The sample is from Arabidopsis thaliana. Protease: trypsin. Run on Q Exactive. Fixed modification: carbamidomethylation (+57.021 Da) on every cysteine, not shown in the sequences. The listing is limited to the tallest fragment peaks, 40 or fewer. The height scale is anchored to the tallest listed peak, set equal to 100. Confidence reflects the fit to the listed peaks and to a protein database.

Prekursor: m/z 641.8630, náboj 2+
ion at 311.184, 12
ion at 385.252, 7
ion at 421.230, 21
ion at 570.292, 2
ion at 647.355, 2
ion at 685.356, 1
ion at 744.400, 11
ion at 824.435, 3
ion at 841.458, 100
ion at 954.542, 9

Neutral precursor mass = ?
By the relation M = (m/z − 1.00728) × 2, M is 1281.711 Da.

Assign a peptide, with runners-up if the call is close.
LSQIPPFDIPR - 99%

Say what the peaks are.
y3: 385.252
y5: 647.355
y6: 744.400
y7: 841.458
y7(2+): 421.230
y8: 954.542
y7-NH3: 824.435
int. PPFDI: 570.292

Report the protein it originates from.
Plastid-lipid-associated protein 6, chloroplastic (PAP6, Q9LW57), residues 233 to 243; it is shared, with other genes numbering 1.

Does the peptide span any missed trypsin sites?
None.